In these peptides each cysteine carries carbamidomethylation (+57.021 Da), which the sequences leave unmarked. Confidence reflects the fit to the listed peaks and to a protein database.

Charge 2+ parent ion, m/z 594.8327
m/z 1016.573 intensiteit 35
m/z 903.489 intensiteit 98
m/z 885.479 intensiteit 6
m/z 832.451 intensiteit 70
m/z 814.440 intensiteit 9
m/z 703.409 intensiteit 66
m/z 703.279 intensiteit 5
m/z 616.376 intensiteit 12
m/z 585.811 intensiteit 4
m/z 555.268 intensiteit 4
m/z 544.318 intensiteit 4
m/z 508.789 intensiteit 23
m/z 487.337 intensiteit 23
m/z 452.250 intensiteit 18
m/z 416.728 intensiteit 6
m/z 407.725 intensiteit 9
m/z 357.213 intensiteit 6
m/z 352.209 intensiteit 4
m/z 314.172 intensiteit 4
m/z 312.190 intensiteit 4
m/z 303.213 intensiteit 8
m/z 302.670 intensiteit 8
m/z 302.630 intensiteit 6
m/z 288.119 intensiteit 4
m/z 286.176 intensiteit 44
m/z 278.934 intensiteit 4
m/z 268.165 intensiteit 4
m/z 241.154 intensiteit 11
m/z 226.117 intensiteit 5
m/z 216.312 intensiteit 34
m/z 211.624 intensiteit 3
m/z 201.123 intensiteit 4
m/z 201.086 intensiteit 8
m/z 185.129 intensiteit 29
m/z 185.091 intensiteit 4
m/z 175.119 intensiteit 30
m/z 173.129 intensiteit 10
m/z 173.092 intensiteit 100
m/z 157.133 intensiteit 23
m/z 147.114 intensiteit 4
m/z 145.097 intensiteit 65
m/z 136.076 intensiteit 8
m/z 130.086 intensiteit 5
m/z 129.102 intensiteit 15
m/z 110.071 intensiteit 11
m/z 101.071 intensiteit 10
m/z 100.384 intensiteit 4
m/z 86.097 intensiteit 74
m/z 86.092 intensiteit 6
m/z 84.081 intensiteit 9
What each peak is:
- y1 +R, 175.119
- y2 +K, 303.213
- y4 +AL, 487.337
- y5 +E, 616.376
- y6 +S, 703.409
- y6 2+, 352.209
- y7 +E, 832.451
- y7 2+, 416.728
- y8 +A, 903.489
- y8 2+, 452.250
- y9 +L, 1016.573
- y9 2+, 508.789
- b2 +TA, 173.092
- b3 +L, 286.176
- b4 +A, 357.213
- y7-H2O, 814.440
- y7-H2O 2+, 407.725
- y8-H2O, 885.479
- b3-H2O, 268.165
- a2, 145.097
- internal-AL-CO, 157.133
- internal-AL, 185.129
- internal-AE, 201.086
- internal-AES, 288.119
- internal-LAE, 314.172
- K-NH3 immonium, 84.081
- L/I immonium, 86.097
Proposed peptides: {"TALAESEALKR": "99%"}
Modifications: none
Formula: C50H89N15O18
Theoretical neutral mass: 1187.6510 Da
Protein match: Tropomyosin 2 (tpm2, B8ZWJ6)
Position in protein: 206-216
Precursor neutral mass: 1187.651 Da

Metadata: The sample analysed here came from Echinococcus multilocularis. The sample: material: metacestode vesicle tissue; method: nanoLC C18, Q Exactive, data-dependent label-free. The digesting enzyme was trypsin. Precursor fragmentation: HCD.